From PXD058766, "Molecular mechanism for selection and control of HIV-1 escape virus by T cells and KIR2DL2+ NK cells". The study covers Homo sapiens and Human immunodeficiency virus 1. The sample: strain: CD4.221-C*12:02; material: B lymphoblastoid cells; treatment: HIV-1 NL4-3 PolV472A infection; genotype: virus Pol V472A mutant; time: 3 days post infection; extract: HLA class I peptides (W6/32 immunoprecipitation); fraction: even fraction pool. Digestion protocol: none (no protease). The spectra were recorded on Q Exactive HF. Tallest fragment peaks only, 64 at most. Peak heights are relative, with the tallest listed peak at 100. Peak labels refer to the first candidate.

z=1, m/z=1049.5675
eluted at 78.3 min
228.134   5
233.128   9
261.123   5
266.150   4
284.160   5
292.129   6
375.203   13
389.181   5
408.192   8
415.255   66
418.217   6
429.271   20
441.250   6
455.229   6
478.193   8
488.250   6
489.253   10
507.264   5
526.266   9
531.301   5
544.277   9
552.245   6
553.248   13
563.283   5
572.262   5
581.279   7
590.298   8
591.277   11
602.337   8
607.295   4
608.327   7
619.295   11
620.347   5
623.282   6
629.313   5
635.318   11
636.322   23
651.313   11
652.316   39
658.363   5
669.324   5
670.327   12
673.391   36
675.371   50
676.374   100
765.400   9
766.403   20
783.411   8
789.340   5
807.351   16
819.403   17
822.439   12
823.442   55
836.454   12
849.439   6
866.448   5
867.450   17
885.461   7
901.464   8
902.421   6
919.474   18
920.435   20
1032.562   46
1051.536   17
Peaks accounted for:
ion	m/z
y4	415.255
y6 +PY	675.371
y7 +F	822.439
b2 +QV	228.134
b3 +F	375.203
b5 +PY	635.318
b7 +PS	819.403
b4-NH3	455.229
Possible peptides: {"QVFPYPSVL": "65%", "VQFPYPSVL": "30%"}
The order of two neighbouring residues is in doubt.
Observed mass: 1048.560 Da